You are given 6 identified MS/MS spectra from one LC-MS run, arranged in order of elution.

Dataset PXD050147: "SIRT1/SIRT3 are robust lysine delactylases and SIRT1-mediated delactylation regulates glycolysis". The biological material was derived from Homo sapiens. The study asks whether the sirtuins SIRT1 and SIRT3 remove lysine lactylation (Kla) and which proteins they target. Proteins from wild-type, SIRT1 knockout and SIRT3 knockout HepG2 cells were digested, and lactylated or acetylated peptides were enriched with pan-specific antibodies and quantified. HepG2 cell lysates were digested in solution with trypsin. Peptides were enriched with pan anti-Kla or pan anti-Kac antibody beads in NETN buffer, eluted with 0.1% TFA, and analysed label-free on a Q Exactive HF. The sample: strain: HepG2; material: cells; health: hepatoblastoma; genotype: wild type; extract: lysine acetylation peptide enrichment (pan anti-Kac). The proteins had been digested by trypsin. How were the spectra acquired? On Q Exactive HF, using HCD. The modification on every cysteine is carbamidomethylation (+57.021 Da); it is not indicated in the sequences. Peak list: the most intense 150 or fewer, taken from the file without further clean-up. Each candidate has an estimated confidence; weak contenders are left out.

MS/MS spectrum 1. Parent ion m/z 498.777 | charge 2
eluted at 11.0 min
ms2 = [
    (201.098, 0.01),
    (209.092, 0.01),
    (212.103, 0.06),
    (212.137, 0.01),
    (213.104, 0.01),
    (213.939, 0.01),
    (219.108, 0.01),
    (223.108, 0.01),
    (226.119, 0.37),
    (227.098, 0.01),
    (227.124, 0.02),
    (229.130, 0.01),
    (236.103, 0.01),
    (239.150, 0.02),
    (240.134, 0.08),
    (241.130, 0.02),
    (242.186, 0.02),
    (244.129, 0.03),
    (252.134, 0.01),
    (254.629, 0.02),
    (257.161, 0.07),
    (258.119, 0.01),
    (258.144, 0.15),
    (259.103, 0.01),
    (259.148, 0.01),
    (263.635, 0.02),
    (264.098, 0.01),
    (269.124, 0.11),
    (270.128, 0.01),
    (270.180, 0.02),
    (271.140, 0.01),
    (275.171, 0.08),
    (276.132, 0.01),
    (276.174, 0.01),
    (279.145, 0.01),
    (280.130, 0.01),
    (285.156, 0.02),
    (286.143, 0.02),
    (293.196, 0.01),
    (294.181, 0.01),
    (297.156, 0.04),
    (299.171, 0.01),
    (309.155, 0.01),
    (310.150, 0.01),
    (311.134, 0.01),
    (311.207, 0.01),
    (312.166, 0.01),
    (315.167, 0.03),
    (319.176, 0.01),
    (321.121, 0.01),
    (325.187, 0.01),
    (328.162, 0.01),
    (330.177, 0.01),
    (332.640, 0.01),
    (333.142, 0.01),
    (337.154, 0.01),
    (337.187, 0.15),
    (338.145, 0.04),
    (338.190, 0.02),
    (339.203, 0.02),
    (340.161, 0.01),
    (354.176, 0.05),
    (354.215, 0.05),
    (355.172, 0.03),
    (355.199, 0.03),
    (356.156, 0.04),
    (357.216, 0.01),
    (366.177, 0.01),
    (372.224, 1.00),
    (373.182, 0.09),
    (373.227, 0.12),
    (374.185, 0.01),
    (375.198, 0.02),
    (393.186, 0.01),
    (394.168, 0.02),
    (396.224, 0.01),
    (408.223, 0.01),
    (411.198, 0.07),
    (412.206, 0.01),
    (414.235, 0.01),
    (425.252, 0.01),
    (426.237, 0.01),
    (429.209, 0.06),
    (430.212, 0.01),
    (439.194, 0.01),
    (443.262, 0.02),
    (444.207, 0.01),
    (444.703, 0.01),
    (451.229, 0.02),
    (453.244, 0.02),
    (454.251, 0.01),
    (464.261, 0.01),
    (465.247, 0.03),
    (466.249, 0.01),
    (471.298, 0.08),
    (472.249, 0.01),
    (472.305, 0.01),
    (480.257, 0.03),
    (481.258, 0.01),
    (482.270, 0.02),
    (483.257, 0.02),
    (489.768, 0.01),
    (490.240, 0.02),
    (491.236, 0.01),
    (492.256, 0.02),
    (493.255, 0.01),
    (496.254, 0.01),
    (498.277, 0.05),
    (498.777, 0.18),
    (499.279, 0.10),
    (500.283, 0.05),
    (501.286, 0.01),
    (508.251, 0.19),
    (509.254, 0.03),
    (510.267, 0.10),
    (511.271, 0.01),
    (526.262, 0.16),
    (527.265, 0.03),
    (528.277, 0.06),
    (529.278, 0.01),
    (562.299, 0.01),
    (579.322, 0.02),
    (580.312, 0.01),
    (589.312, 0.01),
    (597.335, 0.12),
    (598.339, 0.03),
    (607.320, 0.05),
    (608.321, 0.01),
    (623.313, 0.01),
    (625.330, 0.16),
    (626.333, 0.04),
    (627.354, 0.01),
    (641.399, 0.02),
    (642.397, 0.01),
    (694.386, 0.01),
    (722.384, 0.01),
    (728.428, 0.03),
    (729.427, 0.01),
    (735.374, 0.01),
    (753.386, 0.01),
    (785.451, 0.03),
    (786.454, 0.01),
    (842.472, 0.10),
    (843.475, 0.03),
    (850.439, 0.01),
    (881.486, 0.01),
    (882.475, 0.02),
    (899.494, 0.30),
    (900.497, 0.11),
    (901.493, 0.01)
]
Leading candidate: PGGGSK[Acetyl]VPQK, probability 99%
Share of listed intensity explained: 70% | From protein: Nucleophosmin (NPM1, P06748) | Organism: Homo sapiens
Explained peaks: 212.103: b3; 213.104: b3 isotope; 226.119: int PQ; 227.124: int PQ isotope; 241.130: a4; 242.186: int K[Acetyl]V-CO; 254.629: b6-H2O++; 257.161: y2-H2O; 258.144: y2-NH3; 259.103: int GGGS; 259.148: y2-NH3 isotope; 263.635: b6++; 269.124: b4; 270.128: b4 isotope; 270.180: int K[Acetyl]V; 275.171: y2; 276.174: y2 isotope; 297.156: int GSK[Acetyl]-H2O; 315.167: int GSK[Acetyl]; 325.187: int VPQ; 328.162: a5; 338.145: b5-H2O; 354.215: y3-H2O; 355.199: y3-NH3; 356.156: b5; 372.224: y3; 373.227: y3 isotope; 414.235: int GSK[Acetyl]V; 489.768: prec-H2O++; 498.777: prec++; 499.279: prec++ isotope; 508.251: b6-H2O; 509.254: b6-H2O isotope; 526.262: b6; 527.265: b6 isotope; 597.335: a7; 598.339: a7 isotope; 607.320: b7-H2O; 608.321: b7-H2O isotope; 625.330: b7; 626.333: b7 isotope; 641.399: y5; 642.397: y5 isotope; 694.386: a8; 722.384: b8; 728.428: y6; 729.427: y6 isotope; 785.451: y7; 786.454: y7 isotope; 842.472: y8; 843.475: y8 isotope; 850.439: b9; 881.486: y9-H2O; 882.475: y9-NH3; 899.494: y9; 900.497: y9 isotope; 901.493: y9 2nd isotope

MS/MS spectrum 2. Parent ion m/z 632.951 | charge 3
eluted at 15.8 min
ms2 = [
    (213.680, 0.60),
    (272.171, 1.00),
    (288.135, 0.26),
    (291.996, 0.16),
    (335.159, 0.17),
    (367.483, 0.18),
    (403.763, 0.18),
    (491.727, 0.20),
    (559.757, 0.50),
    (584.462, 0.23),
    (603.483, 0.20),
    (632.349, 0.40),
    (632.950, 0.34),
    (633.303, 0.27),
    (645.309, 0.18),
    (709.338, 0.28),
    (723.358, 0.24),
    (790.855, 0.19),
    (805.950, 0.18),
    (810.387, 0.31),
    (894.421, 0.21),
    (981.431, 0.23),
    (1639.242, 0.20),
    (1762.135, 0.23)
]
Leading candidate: EWYEK[Acetyl]HGNSHQGEPR selected as M+1, probability 99%
Share of listed intensity explained: 43% | From protein: Keratin, type I cytoskeletal 10 (KRT10, P13645) | Organism: Homo sapiens
Explained peaks: 272.171: y2; 288.135: a2; 559.757: y10++; 709.338: y12++; 723.358: y6; 790.855: y13++; 810.387: y7; 981.431: y9

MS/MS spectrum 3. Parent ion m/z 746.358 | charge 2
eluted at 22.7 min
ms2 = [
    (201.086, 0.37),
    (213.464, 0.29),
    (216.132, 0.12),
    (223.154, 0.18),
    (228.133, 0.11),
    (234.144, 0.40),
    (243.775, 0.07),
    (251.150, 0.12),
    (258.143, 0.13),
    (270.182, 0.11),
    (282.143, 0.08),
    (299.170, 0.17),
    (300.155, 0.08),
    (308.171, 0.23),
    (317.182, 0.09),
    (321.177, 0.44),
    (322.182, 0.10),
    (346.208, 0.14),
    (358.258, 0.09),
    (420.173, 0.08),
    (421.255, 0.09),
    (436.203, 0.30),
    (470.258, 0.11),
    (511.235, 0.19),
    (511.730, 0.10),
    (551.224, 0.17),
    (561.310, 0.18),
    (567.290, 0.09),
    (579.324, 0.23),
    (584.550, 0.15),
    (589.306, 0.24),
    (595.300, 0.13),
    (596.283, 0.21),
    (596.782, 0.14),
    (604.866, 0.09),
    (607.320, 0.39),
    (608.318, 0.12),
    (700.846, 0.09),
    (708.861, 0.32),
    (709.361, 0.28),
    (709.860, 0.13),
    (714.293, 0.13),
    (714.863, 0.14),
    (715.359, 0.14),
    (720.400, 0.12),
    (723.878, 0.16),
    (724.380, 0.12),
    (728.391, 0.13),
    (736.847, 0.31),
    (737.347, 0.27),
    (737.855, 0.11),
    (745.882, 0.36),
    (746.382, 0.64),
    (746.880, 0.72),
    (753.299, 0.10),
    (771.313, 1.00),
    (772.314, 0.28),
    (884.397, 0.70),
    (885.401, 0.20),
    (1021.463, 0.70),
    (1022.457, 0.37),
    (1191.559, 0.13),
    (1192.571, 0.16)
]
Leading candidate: EAVK[Acetyl]HIGYDDSSK selected as M+1, probability 99%
Share of listed intensity explained: 64% | From protein: S-adenosylmethionine synthase isoform type-2 (MAT2A, P31153) | Organism: Homo sapiens
Explained peaks: 201.086: b2; 216.132: y2-H2O; 223.154: int HI-CO; 234.144: y2; 251.150: int HI; 270.182: int VK[Acetyl]; 282.143: b3-H2O; 300.155: b3; 308.171: int K[Acetyl]H; 321.177: y3; 322.182: y3 isotope; 421.255: int K[Acetyl]HI; 436.203: y4; 470.258: b4; 511.235: y9++; 551.224: y5; 579.324: a5; 589.306: b5-H2O; 596.283: y10++; 596.782: y10++ isotope; 607.320: b5; 608.318: b5 isotope; 714.293: y6; 720.400: b6; 736.847: prec-H2O++; 737.347: prec-H2O++ isotope; 737.855: prec-H2O++ 2nd isotope; 753.299: y7-H2O; 771.313: y7; 772.314: y7 isotope; 884.397: y8; 885.401: y8 isotope; 1021.463: y9; 1022.457: y9 isotope; 1191.559: y10; 1192.571: y10 isotope

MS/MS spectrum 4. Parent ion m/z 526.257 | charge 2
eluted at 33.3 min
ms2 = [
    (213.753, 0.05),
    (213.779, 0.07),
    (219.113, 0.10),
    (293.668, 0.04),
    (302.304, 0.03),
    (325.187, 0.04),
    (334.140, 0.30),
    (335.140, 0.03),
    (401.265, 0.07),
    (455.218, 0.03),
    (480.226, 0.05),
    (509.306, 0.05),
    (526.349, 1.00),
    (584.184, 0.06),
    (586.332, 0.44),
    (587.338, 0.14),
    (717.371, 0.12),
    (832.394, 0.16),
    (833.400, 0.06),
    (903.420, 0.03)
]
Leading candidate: FADMPGK[Acetyl]SR selected as M+1, probability 99%
Share of listed intensity explained: 50% | From protein: WW domain-binding protein 11 (WBP11, Q9Y2W2) | Organism: Homo sapiens
Explained peaks: 219.113: b2; 293.668: y5++; 325.187: int PGK[Acetyl]; 334.140: b3; 335.140: b3 isotope; 586.332: y5; 587.338: y5 isotope; 717.371: y6; 832.394: y7; 833.400: y7 isotope

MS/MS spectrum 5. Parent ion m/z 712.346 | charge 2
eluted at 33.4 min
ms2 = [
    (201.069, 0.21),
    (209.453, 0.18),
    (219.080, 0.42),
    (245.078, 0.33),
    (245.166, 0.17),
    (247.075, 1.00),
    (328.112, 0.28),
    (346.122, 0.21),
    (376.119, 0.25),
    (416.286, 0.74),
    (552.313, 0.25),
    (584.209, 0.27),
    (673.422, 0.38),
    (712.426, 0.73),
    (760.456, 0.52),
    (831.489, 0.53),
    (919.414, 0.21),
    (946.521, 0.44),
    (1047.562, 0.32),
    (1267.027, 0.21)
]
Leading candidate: MDETDASSAVK[Acetyl]VK selected as M+1, probability 95%
Share of listed intensity explained: 71% | From protein: TAR DNA-binding protein 43 (TARDBP, Q13148) | Organism: Homo sapiens
Explained peaks: 219.080: a2; 245.078: int DE; 247.075: b2; 328.112: int DET-H2O; 346.122: int DET; 376.119: b3; 416.286: y3; 673.422: y6; 760.456: y7; 831.489: y8; 946.521: y9; 1047.562: y10

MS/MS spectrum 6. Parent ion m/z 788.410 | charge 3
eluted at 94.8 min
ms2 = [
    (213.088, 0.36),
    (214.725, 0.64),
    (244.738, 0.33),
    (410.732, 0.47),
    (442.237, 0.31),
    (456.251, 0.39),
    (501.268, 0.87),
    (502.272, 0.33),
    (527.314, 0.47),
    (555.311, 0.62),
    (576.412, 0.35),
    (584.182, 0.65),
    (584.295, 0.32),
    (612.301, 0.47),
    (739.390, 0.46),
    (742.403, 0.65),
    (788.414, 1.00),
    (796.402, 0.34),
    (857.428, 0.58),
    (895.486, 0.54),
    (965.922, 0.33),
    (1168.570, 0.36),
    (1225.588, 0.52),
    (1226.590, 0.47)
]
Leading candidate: IK[Acetyl]GDVPSVGLEGPDVDLQGPEAK selected as M+1, probability 90%
Share of listed intensity explained: 61% | From protein: Neuroblast differentiation-associated protein AHNAK (AHNAK, Q09666) | Organism: Homo sapiens
Explained peaks: 410.732: b8-H2O++; 456.251: b4; 501.268: y5; 502.272: y5 isotope; 527.314: a5; 555.311: b5; 612.301: y6-NH3; 739.390: b7; 742.403: y7; 857.428: y8; 895.486: b9; 1168.570: y11; 1225.588: y12; 1226.590: y12 isotope